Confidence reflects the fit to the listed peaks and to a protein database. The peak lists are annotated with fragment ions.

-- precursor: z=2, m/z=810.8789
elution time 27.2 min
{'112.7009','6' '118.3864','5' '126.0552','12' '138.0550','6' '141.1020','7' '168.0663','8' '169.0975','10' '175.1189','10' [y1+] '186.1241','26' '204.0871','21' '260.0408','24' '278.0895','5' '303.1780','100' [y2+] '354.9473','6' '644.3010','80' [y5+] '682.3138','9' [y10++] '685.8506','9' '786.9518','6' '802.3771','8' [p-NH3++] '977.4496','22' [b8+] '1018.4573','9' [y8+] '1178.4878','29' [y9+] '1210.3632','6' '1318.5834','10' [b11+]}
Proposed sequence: VGTK[+57.0215]C[+57.0215]C[+57.0215]TLPEDQR
Estimated confidence: 0.90
Molecular formula: C64H109N21O24S2; Backbone bonds with an ion: 6 of 12; Source protein: Albumin (Alb, P07724); Protein's organism: Mus musculus; Order not fixed by the main ion series: V1-T3, C6-L8, P9-D11

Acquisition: The study's record names Homo sapiens and Mus musculus. Recorded for this sample: material: cerebrospinal fluid. Digestion was done with trypsin. The spectra come from Q Exactive, and fragmentation was by HCD.